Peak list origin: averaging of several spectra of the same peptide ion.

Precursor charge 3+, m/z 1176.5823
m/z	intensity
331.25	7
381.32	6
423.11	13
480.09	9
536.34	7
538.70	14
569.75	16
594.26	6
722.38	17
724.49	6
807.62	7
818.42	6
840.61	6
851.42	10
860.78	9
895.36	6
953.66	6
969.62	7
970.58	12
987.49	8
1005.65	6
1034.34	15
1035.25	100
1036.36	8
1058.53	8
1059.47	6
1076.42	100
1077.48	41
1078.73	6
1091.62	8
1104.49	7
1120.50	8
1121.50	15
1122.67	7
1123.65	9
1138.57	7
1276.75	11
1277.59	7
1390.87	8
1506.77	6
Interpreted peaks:
y6	722.38
y7	851.42
y9	1076.42
y9 2+	538.70
y11	1276.75
y12	1390.87
b8	840.61
b9	953.66
b11	1138.57
b11 2+	569.75
b14 2+	724.49
y9-H2O	1058.53
b4-NH3	423.11
b11-H2O	1120.50
b11-NH3	1121.50
y9 13C	1077.48
b11-NH3 13C	1122.67
y11 13C	1277.59
Match: QPVDIATDLNAPVLGLYGGQDNSIPQESVETMR
Est. probability: 90%
Mods: none; Molecular formula: C151H243N41O54S; Monoisotopic mass: 3526.7250 Da; Share of listed intensity explained: 54%; Order not shown by the fragments: Q1-D8, N10-A11, P12-L14, G15-D21, S23-I24, P25-Q26, S28-R33

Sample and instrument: Source organism: Escherichia coli. The experiment used HCD for fragmentation. Fragment m/z values are accurate only to about 0.5.